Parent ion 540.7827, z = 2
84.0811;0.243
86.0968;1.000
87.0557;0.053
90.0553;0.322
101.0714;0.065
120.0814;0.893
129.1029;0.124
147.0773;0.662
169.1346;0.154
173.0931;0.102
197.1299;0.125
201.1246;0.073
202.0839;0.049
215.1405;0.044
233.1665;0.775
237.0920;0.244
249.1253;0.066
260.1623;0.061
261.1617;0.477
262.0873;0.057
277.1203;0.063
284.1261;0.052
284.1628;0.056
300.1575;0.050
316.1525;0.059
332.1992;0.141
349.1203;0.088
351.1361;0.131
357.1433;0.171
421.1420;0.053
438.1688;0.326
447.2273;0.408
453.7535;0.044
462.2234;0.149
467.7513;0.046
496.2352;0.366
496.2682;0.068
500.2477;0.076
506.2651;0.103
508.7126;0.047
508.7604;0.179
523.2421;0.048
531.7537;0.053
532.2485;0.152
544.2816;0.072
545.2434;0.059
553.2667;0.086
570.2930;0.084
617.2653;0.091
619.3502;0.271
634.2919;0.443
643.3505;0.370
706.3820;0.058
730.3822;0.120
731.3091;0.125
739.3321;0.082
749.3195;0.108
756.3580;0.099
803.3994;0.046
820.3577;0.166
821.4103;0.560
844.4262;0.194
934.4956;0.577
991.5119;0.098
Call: KTFEISDIGA
How sure: 99%
Also possible: none
Modifications: none; Calculated monoisotopic mass: 1079.5499 Da; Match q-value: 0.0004; Protein match: Cochlin (COCH, O43405); Organism: Homo sapiens; Measured neutral mass: 1079.551 Da; Residues whose order the peaks leave open: K1-E4
Fragment assignments:
90.0553,y1
147.0773,y2
260.1623,y3
462.2234,y5
506.2651,b4
619.3502,b5
706.3820,b6
821.4103,b7
934.4956,b8
467.7513,b8(2+)
991.5119,b9
803.3994,b7-18
201.1246,int. IS
249.1253,int. TF
277.1203,int. FE
316.1525,int. ISD
84.0811,immonium K-17
86.0968,immonium L/I
120.0814,immonium F
Probably mixed in: FLADPVSNM[Oxidation]A, 2+, precursor 540.76. Ions: y2 237.0920, b2 261.1617, b3 332.1992, y3 351.1361, y4 438.1688, b4 447.2273, b5 544.2816, y6 634.2919, b6 643.3505, b7 730.3822, y7 749.3195, y8 820.3577, b8 844.4262

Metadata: Organism(s): Homo sapiens. Sample conditions: run type: fraction series; strain: SK-N-MC expressing HLA-A*02:01; material: cells; health: Ewing sarcoma; treatment: interferon gamma; dose: 100 IU/mL; time: 24 h; extract: HLA class I peptides (bb7.2 immunoprecipitation); fraction: 10. The peptides under study were measured in the absence of a protease digestion step. Measured on Orbitrap Fusion (HCD).